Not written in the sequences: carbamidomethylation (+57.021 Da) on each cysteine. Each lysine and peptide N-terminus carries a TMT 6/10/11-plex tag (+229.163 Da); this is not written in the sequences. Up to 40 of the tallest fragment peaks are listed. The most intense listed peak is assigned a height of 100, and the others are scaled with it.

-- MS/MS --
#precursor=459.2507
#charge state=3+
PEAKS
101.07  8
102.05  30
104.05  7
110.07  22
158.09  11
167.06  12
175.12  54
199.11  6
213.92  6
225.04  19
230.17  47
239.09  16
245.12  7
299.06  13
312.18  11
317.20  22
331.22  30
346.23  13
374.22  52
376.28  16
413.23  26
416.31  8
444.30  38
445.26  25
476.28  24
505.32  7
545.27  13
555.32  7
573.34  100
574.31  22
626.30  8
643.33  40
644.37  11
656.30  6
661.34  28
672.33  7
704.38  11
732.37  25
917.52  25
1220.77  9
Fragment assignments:
* 573.34 = y(5)
* 175.12 = y(1)
* 230.17 = tag ion
* 643.33 = b(4)-H2O
* 102.05 = imm E
* 661.34 = b(4)
* 445.26 = b(2)
* 732.37 = b(5)
* 476.28 = y(4)
* 574.31 = b(3)
* 317.20 = b(1)
* 644.37 = y(6)
* 704.38 = a(5)
* 158.09 = y(1)-NH3
* 101.07 = imm Q
* 245.12 = y(2)-NH3
* 555.32 = y(5)-H2O
* 199.11 = PT internal
Peptide candidates: {"SQESAAPTLSR": "99%"}
Mods: only the fixed ones | Formula: C54[13C]4H99N16[15N]O21 | Monoisotopic mass: 1374.7306 Da | Error: -0.2 ppm | Matched intensity: 57% | From protein: Mucin-5AC (MUC5AC, P98088) | Residues: 125-135 | Neutral mass: 1374.730 Da | Residues the ladder does not order: T8-S10

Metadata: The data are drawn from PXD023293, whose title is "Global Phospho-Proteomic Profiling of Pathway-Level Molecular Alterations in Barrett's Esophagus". This one is from Homo sapiens. Sample conditions: material: esophageal biopsy; multiplexed: Barrett's esophagus, paired adjacent normal and non-Barrett's control biopsies. Digestion protease: trypsin. Data were collected on Q Exactive HF-X. Multiply charged fragments may be listed at their singly charged m/z, since the data were charge-deconvoluted.